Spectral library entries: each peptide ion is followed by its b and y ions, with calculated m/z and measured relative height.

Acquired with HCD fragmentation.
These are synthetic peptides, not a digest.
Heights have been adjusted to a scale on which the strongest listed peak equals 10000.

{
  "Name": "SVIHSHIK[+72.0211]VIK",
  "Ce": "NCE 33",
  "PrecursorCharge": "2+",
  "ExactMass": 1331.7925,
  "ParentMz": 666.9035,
  "data": [[1186.69,1008,"b10"],[1146.70,1497,"y9"],[1073.61,3289,"b9"],[1033.62,5366,"y8"],[974.54,3936,"b8"],[896.56,8921,"y7"],[809.52,3599,"y6"],[774.43,4080,"b7"],[672.47,1581,"y5"],[661.34,2096,"b6"],[623.39,329,"y10^2"],[593.85,402,"b10^2"],[573.85,3633,"y9^2"],[559.38,2944,"y4"],[537.31,3293,"b9^2"],[524.28,1334,"b5"],[517.31,7026,"y8^2"],[487.77,10000,"b8^2"],[448.78,774,"y7^2"],[437.25,2100,"b4"],[387.72,924,"b7^2"],[359.27,1501,"y3"],[331.17,233,"b6^2"],[300.19,1003,"b3"],[260.20,4141,"y2"],[187.11,3694,"b2"],[147.11,4929,"y1"]]
}

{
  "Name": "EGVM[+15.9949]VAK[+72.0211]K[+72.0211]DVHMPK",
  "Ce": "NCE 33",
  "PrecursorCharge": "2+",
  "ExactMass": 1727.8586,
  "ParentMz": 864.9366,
  "data": [[1485.71,681,"b12"],[1443.73,561,"y11"],[1354.67,1022,"b11"],[1296.70,4114,"y10"],[1197.63,10000,"y9"],[1126.59,6885,"y8"],[926.48,5571,"y7"],[803.40,534,"b7"],[726.36,2322,"y6"],[722.37,1219,"y11^2"],[648.85,784,"y10^2"],[611.33,2456,"y5"],[603.28,756,"b6"],[599.32,1508,"y9^2"],[563.80,867,"y8^2"],[532.24,1157,"b5"],[512.26,2246,"y4"],[433.18,3149,"b4"],[375.21,3237,"y3"],[286.14,2937,"b3"],[244.17,8696,"y2"],[187.07,1985,"b2"],[147.11,2664,"y1"]]
}

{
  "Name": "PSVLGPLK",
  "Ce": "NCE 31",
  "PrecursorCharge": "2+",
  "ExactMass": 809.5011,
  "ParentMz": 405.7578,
  "data": [[713.46,10000,"y7"],[664.40,165,"b7"],[626.42,5586,"y6"],[527.36,3855,"y5"],[454.27,2140,"b5"],[414.27,4124,"y4"],[357.25,1797,"y3"],[284.16,2205,"b3"],[264.18,305,"y5^2"],[260.20,960,"y2"],[185.09,3638,"b2"],[147.11,4800,"y1"]]
}

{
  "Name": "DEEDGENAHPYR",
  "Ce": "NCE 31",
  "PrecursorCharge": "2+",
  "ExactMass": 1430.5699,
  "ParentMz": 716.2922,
  "data": [[1257.47,42,"b11"],[1187.51,1221,"y10"],[1094.40,190,"b10"],[1058.46,2174,"y9"],[997.35,945,"b9"],[943.44,2031,"y8"],[886.42,509,"y7"],[860.29,700,"b8"],[789.25,41,"b7"],[757.37,1523,"y6"],[675.21,466,"b6"],[658.78,1293,"y11^2"],[643.33,1562,"y5"],[594.26,1027,"y10^2"],[572.29,2177,"y4"],[546.17,334,"b5"],[529.74,596,"y9^2"],[489.15,66,"b4"],[472.22,1714,"y8^2"],[435.24,10000,"y3"],[379.19,678,"y6^2"],[374.12,689,"b3"],[338.18,544,"y2"],[245.08,4192,"b2"],[175.12,2335,"y1"]]
}

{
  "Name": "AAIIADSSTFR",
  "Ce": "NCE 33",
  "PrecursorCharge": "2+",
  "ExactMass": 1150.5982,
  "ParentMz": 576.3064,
  "data": [[1009.53,805,"y9"],[896.45,7002,"y8"],[783.36,10000,"y7"],[712.33,3948,"y6"],[642.35,143,"b7"],[597.30,4048,"y5"],[510.27,479,"y4"],[423.24,199,"y3"],[369.25,531,"b4"],[322.19,186,"y2"],[256.17,3997,"b3"],[175.12,1816,"y1"],[143.08,1516,"b2"]]
}

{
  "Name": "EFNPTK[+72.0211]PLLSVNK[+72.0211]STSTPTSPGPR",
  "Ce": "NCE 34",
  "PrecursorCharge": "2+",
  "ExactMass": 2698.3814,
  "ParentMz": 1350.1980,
  "data": [[1911.02,10000,"y18"],[1700.88,1726,"y16"],[1587.80,4951,"y15"],[1500.77,2085,"y14"],[1401.70,4797,"y13"],[1287.65,1101,"y12"],[1112.60,677,"b9"],[1087.54,3533,"y11"],[1000.51,1897,"y10"],[899.46,1694,"y9"],[812.43,1053,"y8"],[789.38,2155,"b6"],[711.38,5698,"y7"],[513.28,1196,"y5"],[426.25,2416,"y4"],[391.16,1777,"b3"],[277.12,829,"b2"],[175.12,878,"y1"]]
}

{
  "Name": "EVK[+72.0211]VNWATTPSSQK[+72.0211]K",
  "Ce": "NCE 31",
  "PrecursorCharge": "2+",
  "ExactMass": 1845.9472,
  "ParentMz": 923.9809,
  "data": [[1618.84,38,"y13"],[1418.73,1416,"y12"],[1319.66,3398,"y11"],[1205.62,2217,"y10"],[1198.61,117,"b10"],[1019.54,5054,"y9"],[1000.51,118,"b8"],[948.50,3865,"y8"],[899.46,463,"b7"],[850.93,155,"b14^2"],[847.45,3428,"y7"],[828.43,176,"b6"],[746.40,10000,"y6"],[649.35,458,"y5"],[642.35,307,"b5"],[603.31,82,"y10^2"],[562.32,1074,"y4"],[528.30,782,"b4"],[475.29,587,"y3"],[429.23,5024,"b3"],[347.23,884,"y2"],[229.12,480,"b2"],[147.11,845,"y1"]]
}

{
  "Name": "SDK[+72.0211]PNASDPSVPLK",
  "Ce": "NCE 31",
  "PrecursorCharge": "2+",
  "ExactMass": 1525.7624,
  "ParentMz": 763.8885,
  "data": [[1380.66,23,"b13"],[1170.53,171,"b11"],[1124.59,9438,"y11"],[1071.46,19,"b10"],[1027.54,1633,"y10"],[913.50,1595,"y9"],[887.37,187,"b8"],[842.46,1466,"y8"],[772.35,65,"b7"],[755.43,512,"y7"],[685.32,994,"b6"],[662.86,957,"y12^2"],[640.40,7324,"y6"],[634.29,388,"b12^2"],[614.28,137,"b5"],[562.80,2808,"y11^2"],[543.35,109,"y5"],[456.32,519,"y4"],[444.19,107,"b8^2"],[403.18,9072,"b3"],[357.25,10000,"y3"],[260.20,605,"y2"],[203.07,889,"b2"],[147.11,2791,"y1"]]
}

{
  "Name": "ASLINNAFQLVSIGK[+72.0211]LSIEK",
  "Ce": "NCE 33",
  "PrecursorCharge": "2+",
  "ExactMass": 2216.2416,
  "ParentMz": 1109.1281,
  "data": [[1533.89,4670,"y13"],[1386.82,2563,"y12"],[1258.76,5132,"y11"],[1145.68,7144,"y10"],[1072.58,3071,"b10"],[1046.61,10000,"y9"],[846.49,8916,"y7"],[684.37,3164,"b7"],[589.36,3347,"y5"],[476.27,6265,"y4"],[272.16,4670,"b3"],[147.11,2598,"y1"]]
}

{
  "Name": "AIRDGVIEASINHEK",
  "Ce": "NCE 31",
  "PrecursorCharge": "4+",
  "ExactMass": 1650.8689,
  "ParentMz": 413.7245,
  "data": [[927.45,730,"y8"],[798.41,3020,"y7"],[753.39,56,"b14^2"],[727.37,1610,"y6"],[725.43,912,"b7"],[656.33,106,"y12^2"],[640.34,1300,"y5"],[612.35,8003,"b6"],[570.31,459,"y10^2"],[527.26,2401,"y4"],[520.77,1517,"y9^2"],[513.28,2563,"b5"],[489.92,120,"y13^3"],[464.23,1798,"y8^2"],[456.26,214,"b4"],[399.71,1617,"y7^2"],[399.55,939,"y11^3"],[364.19,2070,"y6^2"],[341.23,388,"b3"],[320.67,750,"y5^2"],[306.68,787,"b6^2"],[276.16,705,"y2"],[243.13,2649,"y6^3"],[207.11,191,"y3^2"],[185.13,3689,"b2"],[147.11,10000,"y1"]]
}

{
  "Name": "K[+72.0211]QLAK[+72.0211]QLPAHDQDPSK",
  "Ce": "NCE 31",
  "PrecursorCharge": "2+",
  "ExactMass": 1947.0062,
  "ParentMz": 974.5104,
  "data": [[1619.84,981,"y14"],[1617.82,2369,"b13"],[1506.75,1699,"y13"],[1502.80,82,"b12"],[1435.72,1920,"y12"],[1374.74,386,"b11"],[1259.71,307,"b10"],[1235.60,1423,"y11"],[1122.65,25,"b9"],[1107.54,3860,"y10"],[1051.61,101,"b8"],[994.46,10000,"y9"],[954.56,1278,"b7"],[897.41,659,"y8"],[841.48,1206,"b6"],[826.37,1428,"y7"],[810.42,1501,"y14^2"],[809.42,43,"b13^2"],[753.88,568,"y13^2"],[718.36,276,"y12^2"],[713.42,1348,"b5"],[689.31,2383,"y6"],[574.28,1541,"y5"],[513.30,3481,"b4"],[449.21,47,"y8^2"],[446.22,577,"y4"],[442.27,6450,"b3"],[331.20,7822,"y3"],[329.18,8491,"b2"],[234.14,1049,"y2"],[147.11,889,"y1"]]
}

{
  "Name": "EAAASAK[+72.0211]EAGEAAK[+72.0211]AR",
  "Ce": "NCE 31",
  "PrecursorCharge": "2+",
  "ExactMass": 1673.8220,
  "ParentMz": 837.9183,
  "data": [[1474.75,248,"y14"],[1403.71,751,"y13"],[1332.68,2898,"y12"],[1245.64,1859,"y11"],[1229.56,80,"b13"],[1174.61,6616,"y10"],[974.49,6226,"y9"],[958.45,223,"b10"],[845.45,8667,"y8"],[830.39,2356,"b8"],[774.41,10000,"y7"],[773.40,5527,"y15^2"],[717.39,94,"y6"],[701.35,1118,"b7"],[666.84,692,"y12^2"],[615.29,137,"b13^2"],[588.35,3125,"y5"],[517.31,1036,"y4"],[501.23,654,"b6"],[446.27,1488,"y3"],[343.16,1000,"b4"],[272.12,5444,"b3"],[246.16,3308,"y2"],[201.09,2937,"b2"],[175.12,7598,"y1"]]
}